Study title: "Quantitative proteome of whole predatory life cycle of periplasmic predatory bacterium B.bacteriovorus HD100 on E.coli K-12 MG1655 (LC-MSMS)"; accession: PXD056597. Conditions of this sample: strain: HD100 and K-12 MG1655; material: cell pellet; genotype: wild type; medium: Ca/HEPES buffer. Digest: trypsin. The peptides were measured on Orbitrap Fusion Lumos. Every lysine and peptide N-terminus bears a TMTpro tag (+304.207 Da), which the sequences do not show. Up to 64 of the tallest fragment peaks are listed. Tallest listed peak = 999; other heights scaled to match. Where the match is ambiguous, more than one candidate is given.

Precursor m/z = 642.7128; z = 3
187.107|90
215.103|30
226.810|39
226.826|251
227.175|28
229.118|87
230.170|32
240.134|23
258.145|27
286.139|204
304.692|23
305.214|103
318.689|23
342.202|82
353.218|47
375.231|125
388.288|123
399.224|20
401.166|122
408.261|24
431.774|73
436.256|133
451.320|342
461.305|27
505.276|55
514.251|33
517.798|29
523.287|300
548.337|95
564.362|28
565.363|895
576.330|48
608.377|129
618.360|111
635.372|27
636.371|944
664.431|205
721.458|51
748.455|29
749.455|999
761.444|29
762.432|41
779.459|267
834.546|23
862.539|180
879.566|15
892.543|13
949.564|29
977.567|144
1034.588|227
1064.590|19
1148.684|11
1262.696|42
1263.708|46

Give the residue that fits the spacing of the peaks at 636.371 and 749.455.
The separation is 113.084, consistent with leucine or isoleucine (L/I) at residue mass 113.084.

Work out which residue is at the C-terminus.
K (lysine).

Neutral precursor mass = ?
That works out to 1925.117 Da: (m/z − 1.00728) × 3.

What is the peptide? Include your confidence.
1. MSILLDGLDVNK (99%)

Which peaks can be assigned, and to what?
- 451.320: y1
- 565.363: y2
- 664.431: y3
- 779.459: y4
- 892.543: y5
- 949.564: y6
- 1064.590: y7
- 436.256: b1
- 523.287: b2
- 636.371: b3
- 749.455: b4
- 862.539: b5
- 977.567: b6
- 1034.588: b7
- 1262.696: b9
- 548.337: y2-NH3
- 761.444: y4-H2O
- 762.432: y4-NH3
- 505.276: b2-H2O
- 618.360: b3-H2O
- 408.261: a1
- 608.377: a3
- 721.458: a4
- 834.546: a5
- 187.107: int(DV-CO)
- 215.103: int(DV)
- 227.175: int(IL)
- 229.118: int(LD)
- 286.139: int(LDG)
- 342.202: int(LLD)
- 399.224: int(LLDG)
- 401.166: int(DGLD)
- 305.214: intact tag
- 1263.708: b9 M+1

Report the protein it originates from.
Adenylosuccinate lyase (purB, Q6MLQ8), residues 318 to 329.